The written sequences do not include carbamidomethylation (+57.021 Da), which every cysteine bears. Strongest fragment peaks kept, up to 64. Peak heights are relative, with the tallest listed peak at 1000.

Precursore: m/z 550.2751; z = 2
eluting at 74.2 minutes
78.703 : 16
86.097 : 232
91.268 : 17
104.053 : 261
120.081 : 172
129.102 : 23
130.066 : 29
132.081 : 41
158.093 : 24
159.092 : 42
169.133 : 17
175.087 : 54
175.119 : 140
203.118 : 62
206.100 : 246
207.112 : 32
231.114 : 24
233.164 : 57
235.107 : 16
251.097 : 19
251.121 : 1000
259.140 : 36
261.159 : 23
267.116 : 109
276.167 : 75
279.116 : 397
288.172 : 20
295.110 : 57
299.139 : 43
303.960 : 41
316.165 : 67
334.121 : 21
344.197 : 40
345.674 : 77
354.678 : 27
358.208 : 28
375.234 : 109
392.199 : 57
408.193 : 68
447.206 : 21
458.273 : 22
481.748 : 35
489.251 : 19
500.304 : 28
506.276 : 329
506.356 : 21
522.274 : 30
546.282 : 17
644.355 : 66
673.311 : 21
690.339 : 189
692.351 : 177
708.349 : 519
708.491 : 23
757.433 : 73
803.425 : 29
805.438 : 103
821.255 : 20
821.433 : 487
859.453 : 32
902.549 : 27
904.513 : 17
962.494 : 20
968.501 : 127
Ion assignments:
- y1, 175.119
- y2, 276.167
- y3, 375.234
- y4, 522.274
- y5, 708.349
- y5²⁺, 354.678
- y6, 821.433
- y7, 968.501
- b2, 279.116
- b3, 392.199
- y1-NH3, 158.093
- y2-NH3, 259.140
- y3-NH3, 358.208
- y4-CH4SO, 458.273
- y5-CH4SO, 644.355
- y5-H2O, 690.339
- y5-H2O²⁺, 345.674
- y6-CH4SO, 757.433
- y6-H2O, 803.425
- a2, 251.121
- internal-FL-CO, 233.164
- internal-FL, 261.159
- internal-WM[Oxidation], 334.121
- internal-LWM[Oxidation], 447.206
- imm. L/I, 86.097
- imm. M, 104.053
- imm. F, 120.081
- imm. W, 159.092
Interpretation: MFLWM[Oxidation]VTR
Match probability: 80%
Alternatives: MFLW[Oxidation]MVTR (prob. 15%)
Precursor neutral mass: 1098.536 Da

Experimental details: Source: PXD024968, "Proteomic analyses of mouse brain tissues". The analysed material came from Mus musculus. The protease here was trypsin. Recorded with HCD fragmentation (instrument: Q Exactive HF).